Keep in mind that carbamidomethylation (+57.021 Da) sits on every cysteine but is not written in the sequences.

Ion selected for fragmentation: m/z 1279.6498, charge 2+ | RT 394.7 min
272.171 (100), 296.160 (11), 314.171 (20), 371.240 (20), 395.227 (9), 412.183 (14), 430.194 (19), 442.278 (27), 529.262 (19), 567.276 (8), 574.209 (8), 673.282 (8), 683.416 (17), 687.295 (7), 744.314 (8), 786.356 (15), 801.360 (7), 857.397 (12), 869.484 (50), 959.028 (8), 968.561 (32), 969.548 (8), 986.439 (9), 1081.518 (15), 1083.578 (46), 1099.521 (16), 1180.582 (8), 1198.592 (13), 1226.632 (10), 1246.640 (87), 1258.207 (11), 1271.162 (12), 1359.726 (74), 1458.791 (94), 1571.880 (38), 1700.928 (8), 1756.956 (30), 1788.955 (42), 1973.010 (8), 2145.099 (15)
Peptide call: EIAVGDSEGQIVIYDVGEQIAVPR selected as M+1
Conf.: 0.90
Calculated monoisotopic mass: 2556.3071 Da; Matched intensity: 72%; Source protein: Cytoplasmic dynein 1 intermediate chain 2 (DYNC1I2, Q13409); Protein positions: 584-607; Species: Homo sapiens
Peak labels:
272.17	y2
296.16	b3-H2O
314.17	b3
371.24	y3
395.23	b4-H2O
442.28	y4
567.28	b6-H2O
683.42	y6
801.36	b8
869.48	y8
986.44	b10
1081.52	b11-H2O
1083.58	y10
1099.52	b11
1180.58	b12-H2O
1198.59	b12
1246.64	y11
1359.73	y12
1458.79	y13
1571.88	y14
1756.96	y16

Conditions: Species sampled: Homo sapiens. Human cell lysate tryptic digest; online SCX (homemade column, salt steps 5–500 mM plus flow-through) to trap to 50 cm EASY-Spray C18 RP UHPLC, or 1D RP gradients 45–600 min; Q Exactive DDA. Recorded for this sample: material: cell lysate tryptic digest; method: 1D RP UHPLC-MS/MS, 600 min gradient. Peptides were generated by digestion with trypsin. How were the ions fragmented? By HCD.